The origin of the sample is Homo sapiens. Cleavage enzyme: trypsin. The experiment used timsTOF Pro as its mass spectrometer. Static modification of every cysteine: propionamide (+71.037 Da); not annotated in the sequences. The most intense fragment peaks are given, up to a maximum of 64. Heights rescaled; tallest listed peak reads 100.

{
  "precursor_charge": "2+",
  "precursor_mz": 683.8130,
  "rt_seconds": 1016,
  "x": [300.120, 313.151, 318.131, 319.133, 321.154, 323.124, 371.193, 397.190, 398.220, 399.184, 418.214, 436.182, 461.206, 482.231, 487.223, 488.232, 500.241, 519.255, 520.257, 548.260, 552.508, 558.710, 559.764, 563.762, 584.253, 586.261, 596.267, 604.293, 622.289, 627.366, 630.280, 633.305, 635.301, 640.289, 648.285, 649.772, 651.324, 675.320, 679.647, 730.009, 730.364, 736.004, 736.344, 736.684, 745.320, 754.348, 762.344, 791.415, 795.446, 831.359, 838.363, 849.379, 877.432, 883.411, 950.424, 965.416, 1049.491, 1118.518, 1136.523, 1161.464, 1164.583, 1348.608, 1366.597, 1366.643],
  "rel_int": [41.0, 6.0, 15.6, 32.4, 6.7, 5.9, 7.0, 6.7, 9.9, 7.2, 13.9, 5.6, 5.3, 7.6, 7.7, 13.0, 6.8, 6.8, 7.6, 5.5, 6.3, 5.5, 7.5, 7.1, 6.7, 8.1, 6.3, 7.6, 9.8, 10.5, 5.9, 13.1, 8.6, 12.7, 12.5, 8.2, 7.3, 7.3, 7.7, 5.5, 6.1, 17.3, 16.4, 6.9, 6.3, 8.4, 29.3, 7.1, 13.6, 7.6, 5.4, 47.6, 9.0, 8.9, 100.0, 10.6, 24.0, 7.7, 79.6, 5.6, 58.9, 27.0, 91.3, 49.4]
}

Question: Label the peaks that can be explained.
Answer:
321.154	y_2 +CK
418.214	y_3 +P
519.255	y_4 +T
633.305	y_5 +N
762.344	y_6 +E
849.379	y_7 +S
950.424	y_8 +T
1049.491	y_9 +V
1136.523	y_10 +S
318.131	b_3 +TES
745.320	y_6-NH3
831.359	y_7-H2O
1118.518	y_10-H2O
559.764	y_10-H2O(2+)
300.120	b_3-H2O
399.184	b_4-H2O
500.241	b_5-H2O
313.151	int NTP

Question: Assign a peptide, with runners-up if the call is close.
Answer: TESVTSENTPCK (confident, 99%)

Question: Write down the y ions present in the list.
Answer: y2, y3, y4, y5, y6, y7, y8, y9 and y10.

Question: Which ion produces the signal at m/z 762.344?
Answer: m/z: 762.344 | Ion: y_6 | Description: the last 6 residues (ENTPCK), charge 1+

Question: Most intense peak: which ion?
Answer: That peak, m/z 950.424, is y_8: the last 8 residues (TSENTPCK), charge 1+.